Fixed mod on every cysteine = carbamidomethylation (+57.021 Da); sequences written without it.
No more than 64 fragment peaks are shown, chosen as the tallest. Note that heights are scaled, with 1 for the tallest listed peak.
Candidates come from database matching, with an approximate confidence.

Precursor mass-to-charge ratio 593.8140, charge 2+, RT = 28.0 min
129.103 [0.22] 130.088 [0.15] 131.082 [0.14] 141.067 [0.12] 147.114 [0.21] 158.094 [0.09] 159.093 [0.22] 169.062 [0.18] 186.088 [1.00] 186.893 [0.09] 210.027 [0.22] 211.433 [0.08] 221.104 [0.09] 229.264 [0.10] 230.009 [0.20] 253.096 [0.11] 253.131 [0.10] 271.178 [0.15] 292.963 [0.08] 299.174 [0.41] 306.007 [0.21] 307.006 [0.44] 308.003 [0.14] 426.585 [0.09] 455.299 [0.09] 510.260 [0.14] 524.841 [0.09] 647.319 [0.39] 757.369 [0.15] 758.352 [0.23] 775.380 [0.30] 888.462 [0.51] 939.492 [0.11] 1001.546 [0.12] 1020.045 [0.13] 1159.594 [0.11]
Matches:
- ANIIQHDTFK - 99%
Modified residues: none; Calculated mass: 1185.6142 Da; Error: -0.7 ppm; Share of listed intensity explained: 61%; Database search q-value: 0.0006; From protein: Talin-1 isoform X1 (LOC113499982, A0A7E5W6Y1); Species: Trichoplusia ni
Ions assigned:
ion	m/z
y1-H2O	129.103
y1-NH3	130.088
y1	147.114
a2	158.094
b2-NH3	169.062
b2	186.088
int. HD	253.096
a3	271.178
b3	299.174
y4	510.260
y5	647.319
y6-H2O	757.369
y6-NH3	758.352
y6	775.380
y7	888.462
y8	1001.546

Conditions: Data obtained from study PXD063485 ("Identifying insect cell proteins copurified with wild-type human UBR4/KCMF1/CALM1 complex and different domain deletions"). Taxon: Trichoplusia ni. The sample: strain: High Five cells; material: purified recombinant human UBR4/KCMF1/CALM1 complex with copurified insect proteins; extract: HisTrap affinity and size-exclusion purification. The digest was prepared with trypsin. These are HCD spectra acquired on Orbitrap Exploris 480.